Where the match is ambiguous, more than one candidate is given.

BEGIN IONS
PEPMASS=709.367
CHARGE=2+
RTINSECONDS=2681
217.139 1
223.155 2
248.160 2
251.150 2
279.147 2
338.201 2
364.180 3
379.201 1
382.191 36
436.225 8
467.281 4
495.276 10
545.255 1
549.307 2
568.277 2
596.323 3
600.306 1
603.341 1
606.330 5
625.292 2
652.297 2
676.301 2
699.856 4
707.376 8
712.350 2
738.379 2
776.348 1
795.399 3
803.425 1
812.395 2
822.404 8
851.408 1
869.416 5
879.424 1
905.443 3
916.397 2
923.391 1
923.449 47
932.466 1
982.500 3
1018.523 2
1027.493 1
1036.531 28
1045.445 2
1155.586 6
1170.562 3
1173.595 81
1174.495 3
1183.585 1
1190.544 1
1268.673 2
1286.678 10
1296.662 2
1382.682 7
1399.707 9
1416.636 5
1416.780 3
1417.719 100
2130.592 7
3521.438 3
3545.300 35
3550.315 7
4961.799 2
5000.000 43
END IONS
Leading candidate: MIHITDTGIGMTK (prob. 50%) / MLHITDTGIGMTK (prob. 50%)
Fragment annotation for the leading candidate:
- 248.16: y2
- 379.20: y3
- 436.23: y4
- 549.31: y5
- 606.33: y6
- 707.38: y7
- 822.40: y8
- 923.45: y9
- 1036.53: y10
- 1173.60: y11
- 1286.68: y12
- 382.19: b3
- 495.28: b4
- 596.32: b5
- 812.40: b7
- 869.42: b8
- 982.50: b9
- 1170.56: b11
- 905.44: y9-H2O
- 1018.52: y10-H2O
- 1155.59: y11-H2O
- 1268.67: y12-H2O
- 364.18: b3-H2O
- 851.41: b8-H2O
- 217.14: a2
- 467.28: a4
- 1417.72: prec
- 223.16: int(IH-CO)
- 251.15: int(IH)

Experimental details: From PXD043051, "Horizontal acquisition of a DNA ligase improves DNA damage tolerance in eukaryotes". Sampled organism(s): Adineta vaga. The sample: material: whole animal soluble protein extract. The protease used was trypsin. Note that the instrument was timsTOF Pro.